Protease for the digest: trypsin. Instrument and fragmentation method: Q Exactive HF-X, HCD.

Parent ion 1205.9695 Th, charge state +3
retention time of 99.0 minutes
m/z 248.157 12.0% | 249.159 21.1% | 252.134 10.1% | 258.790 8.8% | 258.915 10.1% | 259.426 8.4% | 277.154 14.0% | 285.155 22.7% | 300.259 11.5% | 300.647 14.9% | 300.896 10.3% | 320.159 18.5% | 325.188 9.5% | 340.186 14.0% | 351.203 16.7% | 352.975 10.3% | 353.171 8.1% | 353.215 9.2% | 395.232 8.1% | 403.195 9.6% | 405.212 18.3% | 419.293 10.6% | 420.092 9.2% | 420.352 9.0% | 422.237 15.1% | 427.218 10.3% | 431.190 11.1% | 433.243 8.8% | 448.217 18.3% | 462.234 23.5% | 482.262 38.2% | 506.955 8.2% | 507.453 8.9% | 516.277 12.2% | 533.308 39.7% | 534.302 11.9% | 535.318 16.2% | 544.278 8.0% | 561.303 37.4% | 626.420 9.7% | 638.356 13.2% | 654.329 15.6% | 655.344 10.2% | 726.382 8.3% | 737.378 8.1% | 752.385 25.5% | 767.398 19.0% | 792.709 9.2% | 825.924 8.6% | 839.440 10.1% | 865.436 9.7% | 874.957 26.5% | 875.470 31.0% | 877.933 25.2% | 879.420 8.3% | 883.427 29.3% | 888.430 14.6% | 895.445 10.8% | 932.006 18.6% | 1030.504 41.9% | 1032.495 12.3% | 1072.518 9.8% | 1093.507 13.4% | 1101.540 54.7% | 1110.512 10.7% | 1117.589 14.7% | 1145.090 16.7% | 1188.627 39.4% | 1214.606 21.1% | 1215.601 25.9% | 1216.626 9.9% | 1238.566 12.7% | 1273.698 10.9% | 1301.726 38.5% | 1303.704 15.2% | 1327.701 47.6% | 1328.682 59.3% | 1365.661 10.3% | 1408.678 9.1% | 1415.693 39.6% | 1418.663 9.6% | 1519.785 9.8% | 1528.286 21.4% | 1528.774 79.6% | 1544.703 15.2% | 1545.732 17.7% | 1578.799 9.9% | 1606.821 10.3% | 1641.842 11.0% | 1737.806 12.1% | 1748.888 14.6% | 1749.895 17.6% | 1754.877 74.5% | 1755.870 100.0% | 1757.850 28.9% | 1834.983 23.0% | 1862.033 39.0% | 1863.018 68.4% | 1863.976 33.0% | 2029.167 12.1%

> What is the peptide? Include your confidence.
YLQGVPEGVRDLPPGVALPLESNLAFMNGVSFTK - 0.99

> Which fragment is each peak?
- y16+ M+1, 1755.870
- y16+, 1754.877
- y12+, 1328.682
- y10+, 1101.540
- b12+, 1327.701
- y9+, 1030.504
- a5+, 533.308
- y13+, 1415.693
- b18+, 1862.033
- y4+, 482.262
- b5+, 561.303
- y8+, 883.427
- b17++, 874.957
- b11+ M+1, 1215.601
- y7+, 752.385
- y16++, 877.933
- b4+, 462.234
- internal QGV, 285.155
- y29++, 1528.286
- a2+, 249.159
- b11+, 1214.606
- b3+, 405.212
- y22++, 1145.090
- internal PPGV, 351.203
- internal PPGVAL, 535.318
- internal PPGVA, 422.237
- b2+, 277.154
- internal PLE, 340.186
- y6+, 638.356
- y2+, 248.157
- internal PLES, 427.218
- b12-H2O++, 655.344
- internal PPG, 252.134
- b16++, 839.440
- b15+, 1578.799
- y29-NH3++, 1519.785
- y8-H2O+, 865.436
- internal PGVA, 325.188
- y3+, 395.232
- b5-NH3+, 544.278

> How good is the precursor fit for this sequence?
Calculated m/z: 1205.9675; error: +1.7 ppm.

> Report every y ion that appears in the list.
y2, y3, y4, y6, y7, y8, y9, y10, y12, y13, y16, y22 and y29.